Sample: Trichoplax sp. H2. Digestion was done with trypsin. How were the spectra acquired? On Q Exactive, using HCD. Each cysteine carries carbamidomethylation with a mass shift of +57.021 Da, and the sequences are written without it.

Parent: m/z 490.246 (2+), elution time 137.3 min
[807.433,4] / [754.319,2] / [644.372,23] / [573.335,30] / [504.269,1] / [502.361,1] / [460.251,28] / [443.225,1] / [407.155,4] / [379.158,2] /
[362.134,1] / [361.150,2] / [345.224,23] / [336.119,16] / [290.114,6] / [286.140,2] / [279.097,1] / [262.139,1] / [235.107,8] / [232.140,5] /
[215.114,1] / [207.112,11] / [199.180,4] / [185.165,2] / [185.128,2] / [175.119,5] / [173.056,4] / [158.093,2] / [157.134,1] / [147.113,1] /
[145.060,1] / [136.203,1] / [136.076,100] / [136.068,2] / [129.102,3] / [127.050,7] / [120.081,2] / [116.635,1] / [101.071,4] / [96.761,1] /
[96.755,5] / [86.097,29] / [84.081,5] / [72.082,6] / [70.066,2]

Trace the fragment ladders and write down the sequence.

The precursor is at m/z 490.246, its charge is 2+, and its neutral mass is 978.477 Da.

y fragments, read from the C-terminus, starting with one water and one proton (19.018):
y1 175.119: +156.101 = R
y2 232.140: +57.021 = G
y3 345.224: +113.084 = L/I
y4 460.251: +115.027 = D
y5 573.335: +113.084 = L/I
y6 644.372: +71.037 = A
y7 807.433: +163.061 = Y
Whole peptide (MH+) minus the last y ion: 172.05 = a gap that could be D + G

For the b series, read from the N-terminus and start from a proton (1.007):
b2 173.056: +172.049 = a gap that could be D + G
b3 336.119: +163.063 = Y
b4 407.155: +71.036 = A

The steps fix [gap 172.049]YALDLGR, where a mass stands for residues that they leave open. I and L are not distinguished.

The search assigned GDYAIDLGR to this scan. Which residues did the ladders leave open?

172.049 Da is GD, whose residues add up to 172.048.
The peptide's calculated mass is 978.477 Da.

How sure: almost certain, 99%
Ion assignments: 86.097 [immonium L/I] | 136.076 [immonium Y] | 145.060 [a2] | 157.134 [internal-AI-CO] | 158.093 [y1-NH3] | 173.056 [b2] | 175.119 [y1] | 185.128 [internal-AI] | 207.112 [internal-YA-CO] | 215.114 [y2-NH3] | 232.140 [y2] | 235.107 [internal-YA] | 279.097 [internal-DY] | 286.140 [internal-DLG] | 336.119 [b3] | 345.224 [y3] | 379.158 [a4] | 407.155 [b4] | 443.225 [y4-NH3] | 460.251 [y4] | 573.335 [y5] | 644.372 [y6] | 807.433 [y7]